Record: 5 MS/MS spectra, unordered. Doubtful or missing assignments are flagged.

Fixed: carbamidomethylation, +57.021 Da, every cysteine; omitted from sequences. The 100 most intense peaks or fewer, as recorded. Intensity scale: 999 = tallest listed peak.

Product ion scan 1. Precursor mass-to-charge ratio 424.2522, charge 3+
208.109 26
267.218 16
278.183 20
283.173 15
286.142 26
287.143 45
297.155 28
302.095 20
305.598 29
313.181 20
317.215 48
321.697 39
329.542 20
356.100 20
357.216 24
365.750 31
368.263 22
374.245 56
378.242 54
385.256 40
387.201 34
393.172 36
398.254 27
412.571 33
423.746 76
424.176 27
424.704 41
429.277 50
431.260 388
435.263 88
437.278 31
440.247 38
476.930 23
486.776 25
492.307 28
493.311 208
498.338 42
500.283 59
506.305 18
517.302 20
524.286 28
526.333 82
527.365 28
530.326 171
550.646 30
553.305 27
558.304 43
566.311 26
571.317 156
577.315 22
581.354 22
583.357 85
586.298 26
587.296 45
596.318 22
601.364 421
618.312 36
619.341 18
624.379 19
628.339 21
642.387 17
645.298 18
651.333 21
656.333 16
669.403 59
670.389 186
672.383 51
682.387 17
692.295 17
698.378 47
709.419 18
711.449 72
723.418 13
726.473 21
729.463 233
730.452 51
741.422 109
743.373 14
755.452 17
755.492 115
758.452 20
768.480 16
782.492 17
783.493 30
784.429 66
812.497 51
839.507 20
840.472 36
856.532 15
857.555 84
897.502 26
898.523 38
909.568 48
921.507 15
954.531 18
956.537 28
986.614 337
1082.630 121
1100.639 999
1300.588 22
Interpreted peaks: y3+ (317.215) | y4+ (374.245) | y5+ (431.260) | y6+ (530.326) | y7+ (601.364) | y8+ (729.463) | y9+ (857.555) | y9++ (429.277) | y11++ (493.311) | y12+ (1100.639) | b3+ (286.142) | b7+ (670.389) | b8+ (741.422) | b10+ (897.502) | b11+ (954.531) | y4-NH3+ (357.216) | y12-H2O+ (1082.630) | b6-H2O+ (524.286) | b8-H2O+ (723.418) | b10-H2O++ (440.247) | a7+ (642.387) | internal-GAKK (385.256)
Sequences that fit:
1. GLDGAKKAVGGLGK [confident]
PTMs: none; Mass error: -4.5 ppm; Bond coverage: 9 of 13; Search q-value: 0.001; Residues the ladder does not order: G1-L2, G4-A5, L12-K14

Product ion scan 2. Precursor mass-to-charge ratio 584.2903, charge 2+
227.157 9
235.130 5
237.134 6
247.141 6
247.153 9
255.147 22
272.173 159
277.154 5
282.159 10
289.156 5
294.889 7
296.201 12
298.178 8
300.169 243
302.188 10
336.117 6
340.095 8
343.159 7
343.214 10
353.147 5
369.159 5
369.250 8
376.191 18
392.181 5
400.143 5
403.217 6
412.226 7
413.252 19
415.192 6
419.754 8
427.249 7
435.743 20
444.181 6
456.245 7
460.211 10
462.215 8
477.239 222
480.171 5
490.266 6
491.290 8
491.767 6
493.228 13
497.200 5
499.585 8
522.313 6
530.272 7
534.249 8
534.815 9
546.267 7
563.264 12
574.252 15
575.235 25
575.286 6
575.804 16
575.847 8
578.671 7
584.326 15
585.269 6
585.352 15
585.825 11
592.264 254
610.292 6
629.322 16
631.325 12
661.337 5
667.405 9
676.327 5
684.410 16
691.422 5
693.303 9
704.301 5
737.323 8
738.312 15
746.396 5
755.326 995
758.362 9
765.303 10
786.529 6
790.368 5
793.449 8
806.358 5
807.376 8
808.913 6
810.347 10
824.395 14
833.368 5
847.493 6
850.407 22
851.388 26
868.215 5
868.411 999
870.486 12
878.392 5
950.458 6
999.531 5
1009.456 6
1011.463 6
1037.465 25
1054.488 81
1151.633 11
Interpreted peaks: y2+ (289.156) | y3+ (376.191) | y4+ (477.239) | y5+ (592.264) | y6+ (755.326) | y7+ (868.411) | y8+ (1054.488) | b2+ (300.169) | b3+ (413.252) | y4-NH3+ (460.211) | y5-H2O+ (574.252) | y5-NH3+ (575.235) | y6-H2O+ (737.323) | y6-H2O++ (369.159) | y7-H2O+ (850.407) | y7-NH3+ (851.388) | y8-NH3+ (1037.465) | b2-H2O+ (282.159) | a2+ (272.173) | parent-H2O++ (575.286) | internal-IY (277.154) | internal-IYD (392.181) | internal-IYDT (493.228)
Sequences that fit:
1. LWIYDTSNR [confident]
PTMs: none; Mass error: -5.1 ppm; Bond coverage: 7 of 8; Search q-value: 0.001; Residues the ladder does not order: N8-R9

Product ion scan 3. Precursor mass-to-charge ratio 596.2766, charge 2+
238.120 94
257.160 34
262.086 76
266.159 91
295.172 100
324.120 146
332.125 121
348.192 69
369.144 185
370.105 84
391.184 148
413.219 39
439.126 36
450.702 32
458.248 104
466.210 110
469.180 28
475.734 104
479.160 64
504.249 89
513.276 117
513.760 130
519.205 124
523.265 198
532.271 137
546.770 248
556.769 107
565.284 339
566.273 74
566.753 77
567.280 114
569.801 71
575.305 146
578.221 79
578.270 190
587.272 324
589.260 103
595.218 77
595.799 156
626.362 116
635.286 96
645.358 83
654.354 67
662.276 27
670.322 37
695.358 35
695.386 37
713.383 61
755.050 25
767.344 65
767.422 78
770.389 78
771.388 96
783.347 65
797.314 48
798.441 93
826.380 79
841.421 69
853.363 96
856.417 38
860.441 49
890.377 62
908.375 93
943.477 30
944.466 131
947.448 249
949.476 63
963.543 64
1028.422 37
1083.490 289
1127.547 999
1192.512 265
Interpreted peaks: y4+ (513.276) | y5+ (626.362) | y6+ (713.383) | y7+ (860.441) | y8+ (947.448) | b3+ (332.125) | b4+ (479.160) | b8+ (908.375) | y2-H2O+ (266.159) | y6-H2O+ (695.386) | y6-H2O++ (348.192) | y9-H2O++ (513.760) | b8-H2O+ (890.377) | b9-NH3+ (1028.422) | parent-H2O++ (587.272)
Sequences that fit:
1. M(ox)PSM(ox)SIQTHK [confident]
PTMs: oxidation on M1 and oxidation on M4; Mass error: -3.1 ppm; Bond coverage: 6 of 9; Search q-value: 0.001; Residues the ladder does not order: M1-P2, Q7-T8, H9-K10

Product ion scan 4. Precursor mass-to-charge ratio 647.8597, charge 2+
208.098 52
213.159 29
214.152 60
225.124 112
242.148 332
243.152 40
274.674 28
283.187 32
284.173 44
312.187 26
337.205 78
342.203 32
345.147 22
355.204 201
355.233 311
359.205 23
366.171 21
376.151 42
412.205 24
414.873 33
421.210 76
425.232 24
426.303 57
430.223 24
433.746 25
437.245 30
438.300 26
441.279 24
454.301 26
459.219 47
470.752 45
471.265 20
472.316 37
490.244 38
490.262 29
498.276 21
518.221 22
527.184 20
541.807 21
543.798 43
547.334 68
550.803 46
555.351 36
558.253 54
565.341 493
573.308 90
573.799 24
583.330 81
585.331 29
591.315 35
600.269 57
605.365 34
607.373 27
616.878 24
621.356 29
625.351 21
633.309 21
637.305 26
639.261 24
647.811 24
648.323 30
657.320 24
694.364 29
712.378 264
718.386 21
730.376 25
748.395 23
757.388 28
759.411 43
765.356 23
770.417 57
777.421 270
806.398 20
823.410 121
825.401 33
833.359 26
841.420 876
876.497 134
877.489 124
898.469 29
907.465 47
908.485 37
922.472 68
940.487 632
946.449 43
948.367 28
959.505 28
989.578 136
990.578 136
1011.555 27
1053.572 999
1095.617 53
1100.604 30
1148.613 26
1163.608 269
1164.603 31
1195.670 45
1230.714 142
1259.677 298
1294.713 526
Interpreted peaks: y2+ (284.173) | y3+ (355.204) | y5+ (565.341) | y6+ (712.378) | y7+ (841.420) | y7++ (421.210) | y8+ (940.487) | y8++ (470.752) | y9+ (1053.572) | y10++ (591.315) | b2+ (242.148) | b3+ (355.233) | b4+ (454.301) | b6+ (730.376) | b9+ (1011.555) | b10+ (1148.613) | y7-CH4SO+ (777.421) | y7-H2O+ (823.410) | y7-H2O++ (412.205) | y8-H2O+ (922.472) | y9-CH4SO+ (989.578) | y10-H2O+ (1163.608) | b2-NH3+ (225.124) | a2+ (214.152) | a4+ (426.303) | parent+ (1294.713) | internal-LV (213.159) | internal-LVE (342.203) | internal-VEM(ox) (376.151) | b2+ isotope (243.152) | y9-CH4SO+ isotope (990.578) | y10-H2O+ isotope (1164.603)
Sequences that fit:
1. LQLVEM(ox)PLAHK [confident]
PTMs: oxidation on M6; Mass error: -5.1 ppm; Bond coverage: 9 of 10; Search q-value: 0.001; Residues the ladder does not order: P7-L8

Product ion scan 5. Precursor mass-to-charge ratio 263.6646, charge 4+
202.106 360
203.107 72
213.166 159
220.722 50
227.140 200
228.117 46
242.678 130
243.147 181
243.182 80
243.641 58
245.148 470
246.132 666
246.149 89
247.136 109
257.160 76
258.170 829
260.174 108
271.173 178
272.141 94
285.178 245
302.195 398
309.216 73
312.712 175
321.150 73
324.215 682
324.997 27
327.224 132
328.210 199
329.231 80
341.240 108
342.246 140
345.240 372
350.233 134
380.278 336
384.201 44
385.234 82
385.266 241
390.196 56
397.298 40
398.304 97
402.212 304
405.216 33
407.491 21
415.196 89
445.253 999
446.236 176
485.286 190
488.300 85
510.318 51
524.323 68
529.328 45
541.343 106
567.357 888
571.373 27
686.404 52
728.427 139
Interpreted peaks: none
Sequences that fit: unidentified

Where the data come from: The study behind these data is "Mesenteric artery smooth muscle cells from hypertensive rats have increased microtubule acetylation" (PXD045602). This sample is of Rattus norvegicus origin. Enzyme: trypsin. Source instrument: timsTOF Pro. Note that fragments of known charge are reported as if singly charged.